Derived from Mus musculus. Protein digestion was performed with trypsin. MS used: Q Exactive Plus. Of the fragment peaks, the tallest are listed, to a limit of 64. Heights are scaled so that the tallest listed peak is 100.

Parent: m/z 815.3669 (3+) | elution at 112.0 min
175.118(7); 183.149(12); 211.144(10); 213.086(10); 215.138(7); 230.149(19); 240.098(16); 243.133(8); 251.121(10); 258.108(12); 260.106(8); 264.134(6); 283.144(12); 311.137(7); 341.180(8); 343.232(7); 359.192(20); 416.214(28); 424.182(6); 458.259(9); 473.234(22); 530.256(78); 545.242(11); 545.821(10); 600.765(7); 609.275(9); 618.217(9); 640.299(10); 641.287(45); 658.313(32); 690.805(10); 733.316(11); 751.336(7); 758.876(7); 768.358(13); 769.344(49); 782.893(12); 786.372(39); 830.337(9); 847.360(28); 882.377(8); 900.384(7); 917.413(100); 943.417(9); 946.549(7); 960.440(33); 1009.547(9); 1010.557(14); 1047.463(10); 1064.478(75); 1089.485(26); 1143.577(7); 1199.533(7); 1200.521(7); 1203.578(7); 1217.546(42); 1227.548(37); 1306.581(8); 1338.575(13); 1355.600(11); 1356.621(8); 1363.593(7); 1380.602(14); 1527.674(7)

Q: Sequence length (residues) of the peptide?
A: Length: 21 residues.

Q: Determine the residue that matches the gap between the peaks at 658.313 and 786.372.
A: Subtraction gives 128.059, which matches the residue mass of glutamine (Q) (128.059).

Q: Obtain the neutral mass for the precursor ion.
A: 2443.079 Da = 3 × (m/z − 1.00728).

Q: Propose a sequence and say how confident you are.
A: TKIDC[Carbamidomethyl]DNLEQYFMQQGGGPDK, 0.99

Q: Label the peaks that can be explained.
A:
internal PD 213.086
internal LE-CO 215.138
b(2)+ 230.149
internal EQ-H2O 240.098
internal LE 243.133
internal EQ 258.108
internal MQ 260.106
internal YF-CO 283.144
internal YF 311.137
y(3)-H2O+ 341.180
b(3)+ 343.232
y(3)+ 359.192
y(4)+ 416.214
b(7)++ 424.182
b(4)+ 458.259
y(5)+ 473.234
y(6)+ 530.256
b(9)++ 545.242
b(10)-NH3++ 600.765
b(10)++ 609.275
y(7)-H2O+ 640.299
y(7)-NH3+ 641.287
y(7)+ 658.313
b(11)++ 690.805
b(6)+ 733.316
y(8)-H2O+ 768.358
y(8)-NH3+ 769.344
y(8)+ 786.372
b(7)-NH3+ 830.337
b(7)+ 847.360
y(9)-NH3+ 900.384
y(9)+ 917.413
b(8)-NH3+ 943.417
b(8)+ 960.440
y(10)+ 1064.478
b(9)+ 1089.485
b(10)-H2O+ 1199.533
b(10)-NH3+ 1200.521
b(10)+ 1217.546
y(11)+ 1227.548
y(12)-NH3+ 1338.575
y(12)+ 1355.600
b(11)+ 1380.602
b(12)+ 1527.674

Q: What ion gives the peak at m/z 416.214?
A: m/z 416.214: y(4)+, the last 4 residues (GPDK), charge 1+.

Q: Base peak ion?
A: Ion y(9)+ is the peak at m/z 917.413: the last 9 residues (MQQGGGPDK), charge 1+.